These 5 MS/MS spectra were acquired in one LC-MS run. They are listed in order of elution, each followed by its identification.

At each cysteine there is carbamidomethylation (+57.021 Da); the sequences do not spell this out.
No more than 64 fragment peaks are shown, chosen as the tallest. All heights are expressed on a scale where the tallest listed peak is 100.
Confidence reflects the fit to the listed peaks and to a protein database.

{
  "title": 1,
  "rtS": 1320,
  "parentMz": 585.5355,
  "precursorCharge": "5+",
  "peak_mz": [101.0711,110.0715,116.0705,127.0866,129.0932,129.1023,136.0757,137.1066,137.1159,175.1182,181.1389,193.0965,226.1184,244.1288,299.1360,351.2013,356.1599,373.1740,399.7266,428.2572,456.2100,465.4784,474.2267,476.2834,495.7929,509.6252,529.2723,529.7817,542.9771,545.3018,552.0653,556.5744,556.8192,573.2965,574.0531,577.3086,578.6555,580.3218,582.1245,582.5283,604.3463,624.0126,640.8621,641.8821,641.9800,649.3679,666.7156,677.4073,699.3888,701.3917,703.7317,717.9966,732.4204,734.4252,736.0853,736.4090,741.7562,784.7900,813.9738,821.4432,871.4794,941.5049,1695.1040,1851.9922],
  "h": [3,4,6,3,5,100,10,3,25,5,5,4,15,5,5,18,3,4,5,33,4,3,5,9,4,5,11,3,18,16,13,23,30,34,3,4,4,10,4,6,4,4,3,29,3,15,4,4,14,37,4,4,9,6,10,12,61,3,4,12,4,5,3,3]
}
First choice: RDTTVKPGAKKDTKDSRPKLPQTLSR
ID confidence: near certain
Mods: none | Chemical formula: C124H219N41O40 | Protein's organism: Homo sapiens
Marked peaks:
ion	m/z
y1	175.1182
y4	476.2834
y5	604.3463
y11 2+	641.8821
y11 3+	428.2572
y12 2+	699.3888
y14 2+	813.9738
y14 3+	542.9771
y15 2+	871.4794
y16 3+	624.0126
y17 3+	666.7156
b4	474.2267
b5	573.2965
b6	701.3917
b6 2+	351.2013
b7 2+	399.7266
b12 2+	649.3679
b14 3+	509.6252
b15 2+	821.4432
b20 3+	741.7562
b3-NH3	356.1599
b12-NH3 2+	640.8621
a5	545.3018
p-NH3 5+	582.1245
int(PQ)	226.1184
int(KD)	244.1288
immonium Q	101.0711

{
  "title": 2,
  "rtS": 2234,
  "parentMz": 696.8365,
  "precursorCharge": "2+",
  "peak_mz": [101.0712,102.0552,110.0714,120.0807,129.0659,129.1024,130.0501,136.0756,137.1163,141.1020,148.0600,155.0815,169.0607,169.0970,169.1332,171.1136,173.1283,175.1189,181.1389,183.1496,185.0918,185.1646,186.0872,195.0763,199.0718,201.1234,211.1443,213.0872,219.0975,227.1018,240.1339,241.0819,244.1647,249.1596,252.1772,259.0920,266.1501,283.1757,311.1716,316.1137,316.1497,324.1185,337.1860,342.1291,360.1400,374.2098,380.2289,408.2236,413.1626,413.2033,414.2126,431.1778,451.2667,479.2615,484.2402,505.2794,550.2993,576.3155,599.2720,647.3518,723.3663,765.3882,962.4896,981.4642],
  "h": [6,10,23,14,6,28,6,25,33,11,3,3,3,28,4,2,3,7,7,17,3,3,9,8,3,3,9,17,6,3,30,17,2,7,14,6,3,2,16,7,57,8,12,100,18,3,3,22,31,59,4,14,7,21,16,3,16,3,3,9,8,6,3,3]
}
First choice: (+42.01)-SETAPAAPAAAPPAE
ID confidence: near certain
Mods: acetylation on the N-terminus | Chemical formula: C60H93N15O23 | Protein's organism: Homo sapiens
Marked peaks:
ion	m/z
y1	148.0600
y2	219.0975
y3	316.1497
y4	413.2033
y5	484.2402
y8	723.3663
y11	962.4896
b1	130.0501
b2	259.0920
b3	360.1400
b4	431.1778
b6	599.2720
b2-H2O	241.0819
b3-H2O	342.1291
b4-H2O	413.1626
a1	102.0552
int(AP-CO)	141.1020
int(AP)	169.0970
int(APA)	240.1339
int(APP)	266.1501
int(APAA)	311.1716
int(PAAP)	337.1860
int(PAAPA)	408.2236
int(PAAPAA)	479.2615
int(PAAAPP)	505.2794

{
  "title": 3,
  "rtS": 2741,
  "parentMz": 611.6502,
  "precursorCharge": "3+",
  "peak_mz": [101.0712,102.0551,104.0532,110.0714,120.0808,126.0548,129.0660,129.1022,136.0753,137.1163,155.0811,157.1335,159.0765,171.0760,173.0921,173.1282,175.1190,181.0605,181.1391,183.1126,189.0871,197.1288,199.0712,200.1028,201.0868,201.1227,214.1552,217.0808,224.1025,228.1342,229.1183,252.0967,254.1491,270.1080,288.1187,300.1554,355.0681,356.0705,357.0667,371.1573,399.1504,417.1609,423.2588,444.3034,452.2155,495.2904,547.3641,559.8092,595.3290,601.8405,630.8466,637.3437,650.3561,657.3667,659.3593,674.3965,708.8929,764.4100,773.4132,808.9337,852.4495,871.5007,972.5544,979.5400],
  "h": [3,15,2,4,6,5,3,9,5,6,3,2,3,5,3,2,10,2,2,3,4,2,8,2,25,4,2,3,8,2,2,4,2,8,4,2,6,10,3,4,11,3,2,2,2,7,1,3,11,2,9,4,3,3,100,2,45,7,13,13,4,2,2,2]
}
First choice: Q(+0.98)SAEVGAAETTLTELRR
ID confidence: near certain
Mods: deamidation on Q1 | Chemical formula: C75H129N23O30 | Protein's organism: Homo sapiens
Marked peaks:
ion	m/z
y1	175.1190
y3	444.3034
y5	674.3965
y8 2+	495.2904
y9 2+	559.8092
y10 2+	595.3290
y11 2+	630.8466
y12 2+	659.3593
y13 2+	708.8929
y14 2+	773.4132
y15 2+	808.9337
y16 2+	852.4495
b2	217.0808
b3	288.1187
b4	417.1609
y5-NH3	657.3667
y7-NH3	871.5007
y8-NH3	972.5544
y12-H2O 2+	650.3561
y14-H2O 2+	764.4100
b2-H2O	199.0712
b3-H2O	270.1080
b4-H2O	399.1504
a1	102.0551
a2	189.0871
int(GA-CO)	101.0712
int(GA)	129.0660
int(SA)	159.0765
int(AE-CO)	173.0921
int(GAA)	200.1028
int(AE)	201.0868
int(EV-CO)	201.1227
int(VGA)	228.1342
int(EV)	229.1183
int(AEV)	300.1554

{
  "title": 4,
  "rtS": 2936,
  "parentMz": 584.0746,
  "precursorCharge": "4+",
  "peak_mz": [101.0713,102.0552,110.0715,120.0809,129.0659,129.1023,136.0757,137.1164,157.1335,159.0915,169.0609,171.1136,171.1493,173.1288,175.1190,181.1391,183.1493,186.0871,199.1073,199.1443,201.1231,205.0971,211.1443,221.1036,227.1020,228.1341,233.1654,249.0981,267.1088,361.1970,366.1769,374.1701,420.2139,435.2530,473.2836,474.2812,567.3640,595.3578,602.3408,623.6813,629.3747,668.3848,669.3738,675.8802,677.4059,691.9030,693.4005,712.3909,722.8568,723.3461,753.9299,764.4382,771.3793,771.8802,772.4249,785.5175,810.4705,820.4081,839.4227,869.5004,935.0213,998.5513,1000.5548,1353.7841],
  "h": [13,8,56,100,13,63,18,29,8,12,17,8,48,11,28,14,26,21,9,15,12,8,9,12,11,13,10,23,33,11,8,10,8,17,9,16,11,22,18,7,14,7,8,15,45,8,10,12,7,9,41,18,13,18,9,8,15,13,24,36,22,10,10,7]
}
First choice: VVEHPEFLKAGKEPGLQIWR
ID confidence: near certain
Mods: none | Chemical formula: C109H169N29O28 | Protein's organism: Homo sapiens
Marked peaks:
ion	m/z
y1	175.1190
y2	361.1970
y3	474.2812
y4	602.3408
y7	869.5004
y7 2+	435.2530
y8	998.5513
y12 2+	691.9030
y16 2+	935.0213
y16 3+	623.6813
y17 3+	669.3738
y18 3+	712.3909
b2	199.1443
b12 2+	668.3848
b7-H2O	820.4081
b14-H2O 2+	772.4249
a2	171.1493
int(VEH)	366.1769
int(PEF)	374.1701
immonium Q	101.0713
immonium E	102.0552
immonium H	110.0715
immonium F	120.0809
immonium W	159.0915

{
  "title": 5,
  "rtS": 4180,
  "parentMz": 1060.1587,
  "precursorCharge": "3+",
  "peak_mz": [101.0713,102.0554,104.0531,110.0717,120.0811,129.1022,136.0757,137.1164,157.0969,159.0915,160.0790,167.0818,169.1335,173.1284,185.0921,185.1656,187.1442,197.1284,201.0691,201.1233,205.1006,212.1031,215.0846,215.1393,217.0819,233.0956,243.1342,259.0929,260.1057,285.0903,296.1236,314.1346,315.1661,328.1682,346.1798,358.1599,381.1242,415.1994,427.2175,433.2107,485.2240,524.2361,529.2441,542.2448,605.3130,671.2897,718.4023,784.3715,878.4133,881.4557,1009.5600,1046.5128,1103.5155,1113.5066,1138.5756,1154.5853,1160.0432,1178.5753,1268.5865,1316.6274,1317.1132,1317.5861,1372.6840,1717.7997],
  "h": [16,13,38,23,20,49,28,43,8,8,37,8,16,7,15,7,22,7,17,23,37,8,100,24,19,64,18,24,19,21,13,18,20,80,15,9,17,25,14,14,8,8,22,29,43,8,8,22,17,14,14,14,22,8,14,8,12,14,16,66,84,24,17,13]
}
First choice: MTLSNPSELDELMSEEAYEKYIKSIEE
ID confidence: very likely
Mods: none | Chemical formula: C137H216N30O52S2 | Protein's organism: Homo sapiens
Marked peaks:
ion	m/z
y5	605.3130
y6	718.4023
y7	881.4557
y8	1009.5600
y11	1372.6840
y14	1717.7997
y18 2+	1103.5155
y19 2+	1160.0432
y22 2+	1316.6274
b2	233.0956
b3	346.1798
b4	433.2107
y2-H2O	259.0929
b2-H2O	215.0846
b3-H2O	328.1682
b4-H2O	415.1994
b5-H2O	529.2441
a2	205.1006
int(PS-CO)	157.0969
int(PS-H2O)	167.0818
int(LS-CO)	173.1284
int(PS)	185.0921
int(TL-CO)	187.1442
int(TL-H2O)	197.1284
int(LS)	201.1233
int(NP)	212.1031
int(TL)	215.1393
int(SE)	217.0819
int(EL)	243.1342
int(PSE-H2O)	296.1236
int(PSE)	314.1346
int(LSN)	315.1661
int(ELD)	358.1599
int(PSEL)	427.2175
int(PSELD)	542.2448
int(PSELDE)	671.2897
immonium E	102.0554
immonium M	104.0531
immonium Y	136.0757

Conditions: Sample source (organism): Homo sapiens. Recorded for this sample: strain: MCF-7; material: cell lysate; method: SILAC, Q Exactive; silac pair: MCF-7 vs MCF-7 control. Frag. method: HCD.